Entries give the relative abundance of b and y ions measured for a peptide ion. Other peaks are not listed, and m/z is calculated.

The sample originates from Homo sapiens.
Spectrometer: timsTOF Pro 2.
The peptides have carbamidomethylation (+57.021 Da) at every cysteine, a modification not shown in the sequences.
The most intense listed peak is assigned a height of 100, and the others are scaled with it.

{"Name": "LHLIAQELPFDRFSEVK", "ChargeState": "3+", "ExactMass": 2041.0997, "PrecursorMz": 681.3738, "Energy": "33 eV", "peaks": [[1565.796, 9, "y13"], [1366.700, 28, "y11"], [1237.658, 9, "y10"], [1124.573, 40, "y9"], [1027.521, 10, "y8"], [965.015, 43, "y16++"], [948.504, 31, "b16++"], [918.541, 10, "b8"], [898.970, 46, "b15++"], [896.486, 99, "y15++"], [880.452, 10, "y7"], [839.944, 95, "y14++"], [834.449, 19, "b14++"], [805.457, 56, "b7"], [783.402, 46, "y13++"], [765.425, 12, "y6"], [747.883, 46, "y12++"], [676.414, 9, "b6"], [619.332, 55, "y10++"], [562.790, 35, "y9++"], [548.355, 35, "b5"], [477.318, 82, "b4"], [462.256, 88, "y4"], [383.216, 43, "y6++"], [375.224, 39, "y3"], [364.234, 67, "b3"], [251.150, 100, "b2"], [246.181, 68, "y2"]]}

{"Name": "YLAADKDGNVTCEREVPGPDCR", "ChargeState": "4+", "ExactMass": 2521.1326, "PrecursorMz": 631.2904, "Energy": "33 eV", "peaks": [[930.902, 64, "y16++"], [873.388, 61, "y15++"], [834.399, 12, "b8"], [787.856, 32, "y13++"], [777.378, 13, "b7"], [738.322, 27, "y12++"], [701.304, 12, "y6"], [607.783, 61, "y10++"], [604.251, 68, "y5"], [351.155, 100, "y6++"], [335.150, 76, "y2"]]}

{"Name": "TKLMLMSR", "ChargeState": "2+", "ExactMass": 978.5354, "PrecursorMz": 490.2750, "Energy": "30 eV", "peaks": [[750.400, 94, "y6"], [637.316, 100, "y5"], [506.276, 48, "y4"], [474.274, 18, "b4"], [393.191, 10, "y3"], [343.234, 50, "b3"], [230.150, 21, "b2"]]}

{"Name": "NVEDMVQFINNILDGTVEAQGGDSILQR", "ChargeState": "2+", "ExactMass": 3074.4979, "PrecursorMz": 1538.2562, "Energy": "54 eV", "peaks": [[1658.834, 16, "y16"], [1645.789, 36, "b14"], [1530.762, 44, "b13"], [1272.654, 100, "y12"], [1173.586, 16, "y11"], [1076.508, 16, "b9"], [816.356, 35, "b7"], [616.378, 40, "y5"]]}

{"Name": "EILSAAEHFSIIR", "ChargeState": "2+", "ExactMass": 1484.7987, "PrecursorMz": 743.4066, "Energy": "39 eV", "peaks": [[1130.595, 100, "y10"], [1043.563, 18, "y9"], [972.526, 36, "y8"], [901.489, 18, "y7"], [772.446, 48, "y6"], [635.388, 93, "y5"], [488.319, 88, "y4"], [401.287, 18, "y3"]]}